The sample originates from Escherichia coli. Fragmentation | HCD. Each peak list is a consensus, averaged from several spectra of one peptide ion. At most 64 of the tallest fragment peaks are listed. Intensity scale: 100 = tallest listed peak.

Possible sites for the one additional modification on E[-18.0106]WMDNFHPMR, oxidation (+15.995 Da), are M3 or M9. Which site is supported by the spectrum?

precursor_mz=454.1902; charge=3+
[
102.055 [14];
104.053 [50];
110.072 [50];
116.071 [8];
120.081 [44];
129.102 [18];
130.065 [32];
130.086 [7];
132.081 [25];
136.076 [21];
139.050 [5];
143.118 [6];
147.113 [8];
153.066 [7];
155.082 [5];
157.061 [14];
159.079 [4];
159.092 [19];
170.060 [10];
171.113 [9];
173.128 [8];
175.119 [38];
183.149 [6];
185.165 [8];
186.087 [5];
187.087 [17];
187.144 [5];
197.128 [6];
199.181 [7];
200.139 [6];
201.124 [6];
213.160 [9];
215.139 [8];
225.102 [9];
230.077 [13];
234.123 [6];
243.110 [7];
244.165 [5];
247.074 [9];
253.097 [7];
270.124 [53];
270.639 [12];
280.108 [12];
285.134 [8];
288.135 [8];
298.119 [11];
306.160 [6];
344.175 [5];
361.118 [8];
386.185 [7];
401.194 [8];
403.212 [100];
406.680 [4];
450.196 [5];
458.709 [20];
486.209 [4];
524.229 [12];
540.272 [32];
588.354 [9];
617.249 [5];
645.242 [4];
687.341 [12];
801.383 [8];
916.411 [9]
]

Agreement with y3 at 403.212, y7++ at 458.709 and y4 at 540.272 is found for M3 but not for M9. The site is M3, and the peptide is written E[-18.0106]WM[+15.9949]DNFHPMR.

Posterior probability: 99%
Matched peaks:
y3	403.21
a2	270.12
M immonium	104.05
H immonium	110.07
F immonium	120.08
y1	175.12
y4	540.27
y7++	458.71
W immonium	159.09
internal DN	230.08
y5	687.34
y4++	270.64
b2-H2O	280.11
b2	298.12
y7	916.41
y6++	401.19
internal FH	285.13
y6	801.38
y3-NH3	386.19
y2	306.16
y7-NH3++	450.20
y5++	344.18